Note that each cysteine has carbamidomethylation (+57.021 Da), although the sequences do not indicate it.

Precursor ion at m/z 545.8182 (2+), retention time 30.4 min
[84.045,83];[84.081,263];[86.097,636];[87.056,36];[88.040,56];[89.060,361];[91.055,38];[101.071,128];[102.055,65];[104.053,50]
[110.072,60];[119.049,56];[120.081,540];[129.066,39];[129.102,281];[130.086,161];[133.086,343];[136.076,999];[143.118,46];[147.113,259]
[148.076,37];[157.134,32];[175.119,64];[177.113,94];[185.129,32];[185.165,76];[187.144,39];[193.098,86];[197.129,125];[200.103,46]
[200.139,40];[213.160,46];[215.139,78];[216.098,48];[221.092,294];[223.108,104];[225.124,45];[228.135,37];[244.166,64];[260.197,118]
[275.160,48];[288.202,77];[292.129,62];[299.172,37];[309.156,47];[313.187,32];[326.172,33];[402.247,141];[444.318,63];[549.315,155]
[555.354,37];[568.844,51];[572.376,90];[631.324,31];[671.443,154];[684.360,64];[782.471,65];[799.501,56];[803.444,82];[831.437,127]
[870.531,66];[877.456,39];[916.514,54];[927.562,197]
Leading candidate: YGAQVQALLK (near certain, 99%)
Mods: none
Elemental formula: C50H83N13O14
Precursor mass error: +3.3 ppm
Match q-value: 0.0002
Protein: Metallo-beta-lactamase domain protein (ANACAC_01512, B0MD69)
Species: Anaerostipes caccae
Neutral mass: 1089.622 Da
Ion assignments:
84.05,imm. Q-NH3
84.08,imm. K-NH3
86.10,imm. L/I
101.07,imm. Q
129.07,GA internal
129.10,y1-H2O+
130.09,y1-NH3+
136.08,imm. Y
147.11,y1+
157.13,AL-CO internal
185.13,AL internal
193.10,a2+
200.10,AQ internal
200.14,QV-CO internal
221.09,b2+
228.14,QV internal
260.20,y2+
292.13,b3+
299.17,AQV internal
313.19,QAL internal
444.32,y4+
555.35,y5-NH3+
572.38,y5+
671.44,y6+
782.47,y7-NH3+
799.50,y7+
803.44,a8+
831.44,b8+
870.53,y8+
927.56,y9+

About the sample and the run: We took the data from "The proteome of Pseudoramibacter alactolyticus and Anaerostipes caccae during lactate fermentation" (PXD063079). Organisms in this study: Anaerostipes caccae and Pseudoramibacter alactolyticus. Sample details: material: cells; time: mid-exponential phase. Protein cleavage by trypsin. Precursors were fragmented using HCD; instrument: Q Exactive.